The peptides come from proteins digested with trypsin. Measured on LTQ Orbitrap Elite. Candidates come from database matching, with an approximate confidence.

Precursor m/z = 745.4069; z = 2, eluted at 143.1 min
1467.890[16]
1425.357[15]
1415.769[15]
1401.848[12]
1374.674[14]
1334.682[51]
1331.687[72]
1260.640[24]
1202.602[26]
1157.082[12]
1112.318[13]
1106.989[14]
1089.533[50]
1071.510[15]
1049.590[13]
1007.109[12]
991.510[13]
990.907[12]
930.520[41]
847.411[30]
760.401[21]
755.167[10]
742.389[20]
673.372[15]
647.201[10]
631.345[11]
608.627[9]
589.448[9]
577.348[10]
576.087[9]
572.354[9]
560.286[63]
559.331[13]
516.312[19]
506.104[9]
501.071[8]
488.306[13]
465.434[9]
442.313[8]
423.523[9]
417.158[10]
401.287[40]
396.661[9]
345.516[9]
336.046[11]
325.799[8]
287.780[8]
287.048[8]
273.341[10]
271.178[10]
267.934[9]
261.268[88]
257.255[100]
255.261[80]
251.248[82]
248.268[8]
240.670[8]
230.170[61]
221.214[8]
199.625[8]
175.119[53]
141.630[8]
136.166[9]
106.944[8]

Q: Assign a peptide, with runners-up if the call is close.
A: (tmt)-SQDISVDDLLR, 99%

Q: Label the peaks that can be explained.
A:
175.119  y1
230.170  whole tag
271.178  y2-17
401.287  y3
417.158  internal SVDD
516.312  y4
560.286  b3
631.345  y5
673.372  b4
742.389  b5-18
760.401  b5
930.520  y8
1071.510  b8-18
1089.533  b8
1202.602  b9

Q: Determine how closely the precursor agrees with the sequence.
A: From the calculated m/z, 745.4066, an error of +0.4 ppm follows.

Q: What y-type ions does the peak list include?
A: y1, y3, y4, y5 and y8.